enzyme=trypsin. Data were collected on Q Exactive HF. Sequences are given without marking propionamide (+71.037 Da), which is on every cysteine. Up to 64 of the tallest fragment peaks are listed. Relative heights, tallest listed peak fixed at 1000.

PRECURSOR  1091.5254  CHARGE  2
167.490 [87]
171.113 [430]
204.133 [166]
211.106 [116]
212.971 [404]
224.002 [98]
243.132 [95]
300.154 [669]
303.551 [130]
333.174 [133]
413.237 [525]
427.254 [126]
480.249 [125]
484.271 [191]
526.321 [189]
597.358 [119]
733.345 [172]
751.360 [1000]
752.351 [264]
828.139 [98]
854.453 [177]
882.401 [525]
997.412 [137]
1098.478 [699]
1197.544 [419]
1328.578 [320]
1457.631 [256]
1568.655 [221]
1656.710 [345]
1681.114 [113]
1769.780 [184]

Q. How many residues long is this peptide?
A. 20 residues in total.

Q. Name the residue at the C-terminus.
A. K, that is, lysine.

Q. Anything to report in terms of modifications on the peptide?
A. None.

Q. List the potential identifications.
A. AVEILAQEMVTDMPSSFEGK, probability 0.99

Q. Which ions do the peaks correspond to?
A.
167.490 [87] none
171.113 [430] b2
204.133 [166] y2
211.106 [116] none
212.971 [404] none
224.002 [98] none
243.132 [95] EI internal
300.154 [669] b3
303.551 [130] none
333.174 [133] y3
413.237 [525] b4
427.254 [126] EILA internal
480.249 [125] y4
484.271 [191] none
526.321 [189] b5
597.358 [119] b6
733.345 [172] y7-H2O
751.360 [1000] y7
752.351 [264] none
828.139 [98] none
854.453 [177] b8
882.401 [525] y8
997.412 [137] y9
1098.478 [699] y10
1197.544 [419] y11
1328.578 [320] y12
1457.631 [256] y13
1568.655 [221] y14-NH3
1656.710 [345] y15
1681.114 [113] none
1769.780 [184] y16

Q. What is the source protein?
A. Sterol carrier protein 2 (SCP2, P07857), residues 250 to 269.

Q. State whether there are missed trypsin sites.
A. Zero.

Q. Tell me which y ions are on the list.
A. y2, y3, y4, y7, y8, y9, y10, y11, y12, y13, y15 and y16.

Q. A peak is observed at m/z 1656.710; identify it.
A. The annotation at m/z 1656.710 is y15, which stands for the last 15 residues (AQEMVTDMPSSFEGK), charge 1+.